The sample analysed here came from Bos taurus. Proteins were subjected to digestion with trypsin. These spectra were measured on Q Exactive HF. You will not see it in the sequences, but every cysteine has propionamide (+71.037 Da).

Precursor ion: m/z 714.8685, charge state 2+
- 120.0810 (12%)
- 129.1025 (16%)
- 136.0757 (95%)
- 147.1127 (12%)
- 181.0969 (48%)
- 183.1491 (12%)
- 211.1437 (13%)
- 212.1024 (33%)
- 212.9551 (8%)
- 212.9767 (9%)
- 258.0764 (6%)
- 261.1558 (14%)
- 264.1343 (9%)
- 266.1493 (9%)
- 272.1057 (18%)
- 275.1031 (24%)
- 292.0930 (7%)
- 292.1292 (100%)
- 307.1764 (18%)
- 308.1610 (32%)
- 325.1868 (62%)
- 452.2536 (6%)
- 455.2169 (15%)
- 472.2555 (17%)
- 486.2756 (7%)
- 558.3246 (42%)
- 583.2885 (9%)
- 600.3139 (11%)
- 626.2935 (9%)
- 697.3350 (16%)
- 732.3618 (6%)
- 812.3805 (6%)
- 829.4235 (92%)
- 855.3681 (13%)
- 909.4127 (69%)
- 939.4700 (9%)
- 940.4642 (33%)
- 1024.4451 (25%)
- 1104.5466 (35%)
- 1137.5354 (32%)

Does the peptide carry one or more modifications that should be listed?
No reportable modification.

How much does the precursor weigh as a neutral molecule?
It is 1427.722 Da, since (m/z − 1.00728) × 2 gives that value.

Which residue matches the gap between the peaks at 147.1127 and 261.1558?
A difference of 114.0431 is observed; it matches asparagine (N), residue mass 114.0429.

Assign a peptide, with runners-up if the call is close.
NPLFQPCPSLNK, probability 0.99

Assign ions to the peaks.
120.0810	imm(F)
129.1025	y1-H2O
147.1127	y1
183.1491	internal PL-CO
211.1437	internal PL
212.1024	b2
261.1558	y2
272.1057	internal PC
307.1764	b3-H2O
308.1610	b3-NH3
325.1868	b3
472.2555	b4
558.3246	y5
583.2885	b5-NH3
600.3139	b5
829.4235	y7
939.4700	y8-H2O
940.4642	y8-NH3
1104.5466	y9
Apparently also in the isolation window: YQIDPDACFSAK, 2+, precursor 714.83. Ions: b2 292.1292, y4 452.2536, y5 626.2935, y6 697.3350, y8 909.4127, y9 1024.4451